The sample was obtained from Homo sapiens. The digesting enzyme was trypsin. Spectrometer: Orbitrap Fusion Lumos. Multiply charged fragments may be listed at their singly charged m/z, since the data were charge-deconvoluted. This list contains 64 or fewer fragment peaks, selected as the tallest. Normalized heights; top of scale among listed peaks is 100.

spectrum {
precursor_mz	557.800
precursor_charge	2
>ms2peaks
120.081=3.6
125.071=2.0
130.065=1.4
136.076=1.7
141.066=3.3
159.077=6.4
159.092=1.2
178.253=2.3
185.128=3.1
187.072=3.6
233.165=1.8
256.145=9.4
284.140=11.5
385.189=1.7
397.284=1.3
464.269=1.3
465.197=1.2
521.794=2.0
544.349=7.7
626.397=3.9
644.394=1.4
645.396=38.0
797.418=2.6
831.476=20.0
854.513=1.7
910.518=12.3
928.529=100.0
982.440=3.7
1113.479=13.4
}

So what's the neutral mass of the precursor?
1113.585 Da, the result of (m/z minus 1.00728) times 2.

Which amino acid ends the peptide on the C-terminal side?
R, that is, arginine.

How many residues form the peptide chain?
9 amino acid residues.

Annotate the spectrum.
185.128 y1+; 397.284 y3+; 544.349 y4+; 645.396 y5+; 831.476 y6+; 928.529 y7+; 187.072 b2+; 910.518 y7-H2O+; 159.077 a2+; 256.145 int(PW-CO); 284.140 int(PW); 385.189 int(PWT); 120.081 immonium F; 159.092 immonium W

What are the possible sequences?
GEPWTFLVR[Label:13C(6)15N(4)] (99%)

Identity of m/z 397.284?
That peak, m/z 397.284, is y3+: the last 3 residues (LVR), charge 1+.

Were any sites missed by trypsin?
Zero.

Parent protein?
Tyrosine-protein phosphatase non-receptor type 6 (PTPN6, P29350), residues 128 to 136.